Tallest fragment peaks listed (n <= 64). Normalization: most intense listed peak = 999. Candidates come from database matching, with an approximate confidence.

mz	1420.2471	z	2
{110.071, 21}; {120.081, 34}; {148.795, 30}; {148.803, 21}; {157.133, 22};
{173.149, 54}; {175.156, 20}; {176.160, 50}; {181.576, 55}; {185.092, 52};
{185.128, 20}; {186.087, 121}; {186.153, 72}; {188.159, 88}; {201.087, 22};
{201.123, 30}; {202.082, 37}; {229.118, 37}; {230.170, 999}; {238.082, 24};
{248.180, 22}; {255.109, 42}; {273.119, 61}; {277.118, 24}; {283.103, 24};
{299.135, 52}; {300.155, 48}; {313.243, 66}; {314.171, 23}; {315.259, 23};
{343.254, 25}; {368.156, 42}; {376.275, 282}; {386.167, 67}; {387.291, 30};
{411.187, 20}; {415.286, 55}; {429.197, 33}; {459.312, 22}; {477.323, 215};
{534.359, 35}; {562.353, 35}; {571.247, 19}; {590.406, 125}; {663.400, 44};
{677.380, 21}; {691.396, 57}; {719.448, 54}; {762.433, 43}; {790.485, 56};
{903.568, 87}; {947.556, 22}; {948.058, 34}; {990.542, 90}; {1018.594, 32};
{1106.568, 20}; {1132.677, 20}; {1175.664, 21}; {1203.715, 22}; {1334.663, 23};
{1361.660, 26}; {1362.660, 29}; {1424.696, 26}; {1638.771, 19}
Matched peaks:
Imm-F	120.081
b2	185.092
tag ion	230.170
int. ANS-H2O	255.109
int. ANS	273.119
b3	299.135
int. ALD	300.155
int. EAL	314.171
b4-H2O	368.156
y1	376.275
b4	386.167
int. EALD	429.197
y2-H2O	459.312
y2	477.323
int. GK[TMT6plex]F	562.353
b6	571.247
y3	590.406
int. FDGK[TMT6plex]	677.380
int. GK[TMT6plex]FE	691.396
y4	719.448
y5	790.485
y6	903.568
y7	1018.594
b11	1361.660
b11 M+1	1362.660
Assignment: [Acetyl]-AANSQGNFDGK[TMT6plex]FEALDLAELTK[TMT6plex]
How sure: 99%
Competing matches: n/a
Mods: acetylation on the N-terminus, a TMT 6/10/11-plex tag on K11 and a TMT 6/10/11-plex tag on K22
Formula: C120[13C]8H201N29[15N]2O41
Backbone bonds with an ion: 12 of 21
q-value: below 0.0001
From protein: FUN14 domain-containing protein 2 (Fundc2, Q9D6K8)
Observed mass: 2838.480 Da

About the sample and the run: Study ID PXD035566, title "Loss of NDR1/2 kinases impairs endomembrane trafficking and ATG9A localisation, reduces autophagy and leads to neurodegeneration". Taxon: Mus musculus. Conditions of this sample: strain: C57BL/6J background; material: hippocampus; time: postnatal day 20; extract: total proteome (phospho-enrichment flow-through), high-pH reversed-phase fraction; tmt mix: 5 control and 5 Ndr1/2 double knockout hippocampi; fraction: high-pH fraction 4. Protease: trypsin. Spectra from Orbitrap Eclipse, fragmentation method HCD.